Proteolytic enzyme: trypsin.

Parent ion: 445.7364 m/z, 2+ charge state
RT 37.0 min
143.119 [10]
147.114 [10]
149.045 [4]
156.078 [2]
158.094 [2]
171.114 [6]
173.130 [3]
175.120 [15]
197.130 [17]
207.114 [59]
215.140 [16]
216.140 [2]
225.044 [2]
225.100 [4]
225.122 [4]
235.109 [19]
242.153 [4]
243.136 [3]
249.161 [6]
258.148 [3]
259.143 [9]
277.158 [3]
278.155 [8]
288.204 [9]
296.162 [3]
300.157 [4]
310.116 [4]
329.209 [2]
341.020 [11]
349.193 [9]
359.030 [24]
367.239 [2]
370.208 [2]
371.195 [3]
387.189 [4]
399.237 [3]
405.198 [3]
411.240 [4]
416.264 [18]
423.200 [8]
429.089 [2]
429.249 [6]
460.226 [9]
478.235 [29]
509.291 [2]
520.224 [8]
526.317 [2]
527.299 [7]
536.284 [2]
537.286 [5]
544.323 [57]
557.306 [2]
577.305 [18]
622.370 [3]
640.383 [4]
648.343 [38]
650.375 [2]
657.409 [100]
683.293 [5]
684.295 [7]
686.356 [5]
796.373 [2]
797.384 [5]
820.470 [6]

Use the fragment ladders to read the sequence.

Neutral precursor mass: 889.458 Da, from m/z 445.7364 at charge 2+.

With water plus a proton (19.018) as the starting point, the y ladder from the C-terminus reads:
y1 147.114: +128.096 = K
y2 278.155: +131.041 = M
y3 349.193: +71.038 = A
y4 478.235: +129.042 = E
y5 577.305: +99.070 = V
y6 648.343: +71.038 = A
Difference between MH+ and the last y ion: 242.12 = a gap that could be E + L/I, or K + N

Together the steps give <242.12>AVEAMK, with each open stretch written as its mass.

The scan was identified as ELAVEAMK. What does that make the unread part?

Gap 242.12 -> EL (242.127)
Peptide mass: 889.458 Da (calculated).

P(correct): 0.99
What each peak is: 147.114 -> y1, 215.140 -> a2, 225.122 -> b2-H2O, 243.136 -> b2, 278.155 -> y2, 296.162 -> b3-H2O, 300.157 -> int AVE, 349.193 -> y3, 371.195 -> int AVEA, 460.226 -> y4-H2O, 478.235 -> y4, 577.305 -> y5, 648.343 -> y6